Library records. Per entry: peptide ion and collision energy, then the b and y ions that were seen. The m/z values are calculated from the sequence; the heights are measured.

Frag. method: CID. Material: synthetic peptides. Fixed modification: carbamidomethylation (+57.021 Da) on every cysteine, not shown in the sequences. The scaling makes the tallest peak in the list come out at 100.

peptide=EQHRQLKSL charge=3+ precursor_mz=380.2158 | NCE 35
110.071	2	imm. H
132.102	5	y1+
174.118	1	y3++
198.087	1	b3++
219.134	9	y2+
258.108	7	b2+
276.138	5	b4++
294.689	9	y5++
340.167	4	b5++
347.229	5	y3+
372.740	46	y6++
395.167	5	b3+
396.709	2	b6++
441.269	100	y7++
460.313	17	y4+
460.757	17	b7++
504.273	99	b8++
505.299	48	y8++
551.268	1	b4+
588.372	6	y5+
792.411	1	b6+

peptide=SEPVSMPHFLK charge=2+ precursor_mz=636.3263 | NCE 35
217.082	1	b2+
260.197	1	y2+
314.135	1	b3+
321.192	1	y5++
407.265	1	y3+
413.203	1	b4+
430.228	1	y7++
433.197	1	b8++
479.763	1	y8++
500.235	1	b5+
506.731	1	b9++
528.289	100	y9++
544.324	1	y4+
563.273	1	b10++
592.810	1	y10++
631.276	1	b6+
641.377	3	y5+
728.328	1	b7+
772.417	3	y6+
859.449	10	y7+
865.387	1	b8+
958.518	2	y8+
1012.456	1	b9+
1055.571	7	y9+
1125.540	1	b10+
1184.613	1	y10+

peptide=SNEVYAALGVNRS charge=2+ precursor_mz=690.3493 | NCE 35
202.082	1	b2+
262.151	2	y2+
323.188	1	y6++
331.125	5	b3+
376.194	16	y3+
394.225	1	y8++
430.193	8	b4+
475.262	12	y4+
525.291	1	y10++
532.284	60	y5+
589.812	2	y11++
593.257	7	b5+
637.828	100	b12++
645.368	21	y6+
664.294	8	b6+
716.405	17	y7+
735.331	9	b7+
787.442	19	y8+
848.415	30	b8+
905.436	9	b9+
950.505	30	y9+
1004.505	15	b10+
1049.574	6	y10+
1118.548	2	b11+
1178.616	3	y11+
1274.649	1	b12+
1292.659	1	y12+

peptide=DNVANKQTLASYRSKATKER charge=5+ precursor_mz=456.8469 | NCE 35
175.119	1	y1+
178.440	1	y4+++
202.119	1	y5+++
230.077	16	b2+
267.156	1	y4++
302.674	1	y5++
321.664	1	b6++
325.861	1	y8+++
329.146	7	b3+
380.216	1	y9+++
385.693	2	b7++
400.183	1	b4+
410.238	3	y7++
432.257	1	y3+
436.217	3	b8++
487.920	1	b13+++
488.288	1	y8++
492.759	1	b9++
514.226	100	b5+
516.930	1	b14+++
528.278	1	b10++
533.304	5	y4+
546.969	8	y14+++
559.629	1	b15+++
569.820	1	y9++
604.341	1	y5+
613.336	1	y10++
616.990	1	b17+++
627.682	1	y16+++
642.321	1	b6+
648.855	2	y11++
651.361	1	y17+++
653.325	1	b12++
659.689	1	b18+++
684.383	1	y18+++
702.703	1	b19+++
705.397	1	y12++
722.398	1	y19+++
731.376	1	b13++
755.920	1	y13++
770.379	1	b7+
819.468	1	y7+
871.427	1	b8+
874.458	1	b16++

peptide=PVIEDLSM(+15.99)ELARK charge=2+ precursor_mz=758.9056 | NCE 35
303.214	8	y2+
310.213	14	b3+
374.251	13	y3+
382.210	1	y6++
439.255	15	b4+
482.268	12	y8++
487.335	15	y4+
539.782	5	y9++
554.282	52	b5+
604.303	11	y10++
616.378	21	y5+
660.845	100	y11++
667.366	18	b6+
685.853	55	b12++
710.379	17	y12++
763.413	2	y6+
850.445	41	y7+
901.434	5	b8+
963.529	39	y8+
1030.476	13	b9+
1078.556	32	y9+
1143.560	20	b10+
1207.599	30	y10+
1214.597	5	b11+
1320.683	13	y11+
1370.698	9	b12+
1419.751	3	y12+

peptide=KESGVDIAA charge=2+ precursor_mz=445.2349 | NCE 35
161.092	11	y2+
251.137	1	b5++
258.145	1	b2+
274.176	1	y3+
308.650	1	b6++
345.177	1	b3+
365.193	16	b7++
389.203	13	y4+
400.711	100	b8++
402.198	2	b4+
488.271	1	y5+
501.267	21	b5+
545.293	1	y6+
616.294	6	b6+
632.325	1	y7+
729.378	40	b7+
761.368	1	y8+
800.415	21	b8+

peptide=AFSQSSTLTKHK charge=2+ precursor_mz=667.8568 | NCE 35
219.113	10	b2+
284.172	26	y2+
306.145	7	b3+
364.227	1	y6++
412.267	8	y3+
434.203	10	b4+
451.259	4	y8++
513.314	24	y4+
515.288	9	y9++
521.235	14	b5+
526.275	3	b10++
558.804	100	y10++
594.804	9	b11++
608.267	4	b6+
626.398	16	y5+
632.338	19	y11++
709.315	6	b7+
727.446	19	y6+
814.478	34	y7+
822.399	7	b8+
901.510	59	y8+
923.447	10	b9+
1029.569	10	y9+
1051.542	25	b10+
1116.601	26	y10+
1188.601	7	b11+

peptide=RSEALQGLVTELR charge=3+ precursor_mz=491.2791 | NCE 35
144.605	1	y2++
175.119	2	y1+
187.095	1	b3++
209.126	1	y3++
244.140	1	b2+
259.650	2	y4++
279.156	6	b5++
288.203	12	y2+
309.184	13	y5++
343.185	15	b6++
365.727	5	y6++
371.696	19	b7++
373.183	1	b3+
394.237	11	y7++
417.246	23	y3+
428.238	100	b8++
444.220	8	b4+
458.267	12	y8++
477.772	80	b9++
514.809	1	y9++
518.293	91	y4+
528.296	28	b10++
550.327	1	y10++
557.304	17	b5+
592.817	10	b11++
617.362	74	y5+
649.359	12	b12++
658.364	1	y12++
685.363	12	b6+
730.446	4	y6+
742.384	21	b7+
787.467	20	y7+
855.468	18	b8+
915.526	1	y8+
954.537	1	b9+
1028.610	1	y9+
1055.584	1	b10+
1099.647	1	y10+
1184.627	1	b11+